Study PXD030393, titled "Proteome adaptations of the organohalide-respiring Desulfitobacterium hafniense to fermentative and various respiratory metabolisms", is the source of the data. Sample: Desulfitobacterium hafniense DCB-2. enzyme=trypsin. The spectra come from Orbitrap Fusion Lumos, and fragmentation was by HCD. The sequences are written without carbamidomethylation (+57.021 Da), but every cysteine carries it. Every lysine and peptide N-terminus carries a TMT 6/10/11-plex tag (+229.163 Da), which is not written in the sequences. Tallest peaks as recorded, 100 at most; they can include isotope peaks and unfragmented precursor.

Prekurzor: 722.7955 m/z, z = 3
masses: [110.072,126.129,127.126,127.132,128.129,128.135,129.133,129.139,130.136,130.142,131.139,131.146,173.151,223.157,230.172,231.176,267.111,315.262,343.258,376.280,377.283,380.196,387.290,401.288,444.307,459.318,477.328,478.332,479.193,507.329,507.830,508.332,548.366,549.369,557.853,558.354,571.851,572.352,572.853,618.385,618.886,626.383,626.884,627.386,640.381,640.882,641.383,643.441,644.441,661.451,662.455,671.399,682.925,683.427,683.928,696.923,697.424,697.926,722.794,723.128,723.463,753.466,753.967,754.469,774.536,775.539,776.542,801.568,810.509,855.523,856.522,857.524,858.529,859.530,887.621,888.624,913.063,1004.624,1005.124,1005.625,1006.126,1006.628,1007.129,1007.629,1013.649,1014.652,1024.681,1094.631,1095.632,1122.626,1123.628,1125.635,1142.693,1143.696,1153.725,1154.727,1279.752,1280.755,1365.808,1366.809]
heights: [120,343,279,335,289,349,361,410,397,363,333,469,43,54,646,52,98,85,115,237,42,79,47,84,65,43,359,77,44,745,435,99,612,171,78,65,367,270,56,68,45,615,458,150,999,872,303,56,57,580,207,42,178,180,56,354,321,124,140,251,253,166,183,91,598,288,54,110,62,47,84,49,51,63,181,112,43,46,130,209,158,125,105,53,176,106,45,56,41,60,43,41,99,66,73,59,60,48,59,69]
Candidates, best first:
1. LTKPDEHIIIATK (99%)
Mods: only the fixed ones | Monoisotopic mass: 2165.3392 Da | Precursor error: +11.7 ppm | Explained intensity: 82% | Protein match: DNA gyrase subunit A (gyrA, B8FXX1) | Position in protein: 656-668 | Protein's organism: Desulfitobacterium hafniense | Precursor neutral mass: 2165.365 Da
Peak labels: y_1 at 376.280; y_2 at 477.328; y_3 at 548.366; y_4 at 661.451; y_5 at 774.536; y_6 at 887.621; y_7 at 1024.681; y_8 at 1153.725; y_10 at 1365.808; b_1 at 343.258; b_2 at 444.307; b_3 at 801.568; b_3++ at 401.288; b_5 at 1013.649; b_5++ at 507.329; b_6 at 1142.693; b_6++ at 571.851; b_7 at 1279.752; b_7++ at 640.381; b_8++ at 696.923; b_9++ at 753.466; y_2-H2O at 459.318; y_4-H2O at 643.441; a_1 at 315.262; prec+++ at 722.794; int(EH) at 267.111; int(EHI) at 380.196; int(PDEH) at 479.193; int(TKPD) at 671.399; imm H at 110.072; tag ion at 230.172; tag reporter at 126.129; tag reporter at 127.126; tag reporter at 127.132; tag reporter at 128.129; tag reporter at 128.135; tag reporter at 129.133; tag reporter at 129.139; tag reporter at 130.136; tag reporter at 130.142; tag reporter at 131.139; tag reporter at 131.146; tag ion 13C at 231.176; y_1 13C at 377.283; y_2 13C at 478.332; b_5++ 13C at 507.830; b_5++ 13C2 at 508.332; y_3 13C at 549.369; b_6++ 13C at 572.352; b_6++ 13C2 at 572.853; b_7++ 13C at 640.882; b_7++ 13C2 at 641.383; y_4 13C at 662.455; b_8++ 13C at 697.424; b_8++ 13C2 at 697.926; prec+++ 13C at 723.128; prec+++ 13C2 at 723.463; b_9++ 13C at 753.967; b_9++ 13C2 at 754.469; y_5 13C at 775.539; y_5 13C2 at 776.542; y_6 13C at 888.624; b_5 13C at 1014.652; b_6 13C at 1143.696; y_8 13C at 1154.727; b_7 13C at 1280.755; y_10 13C at 1366.809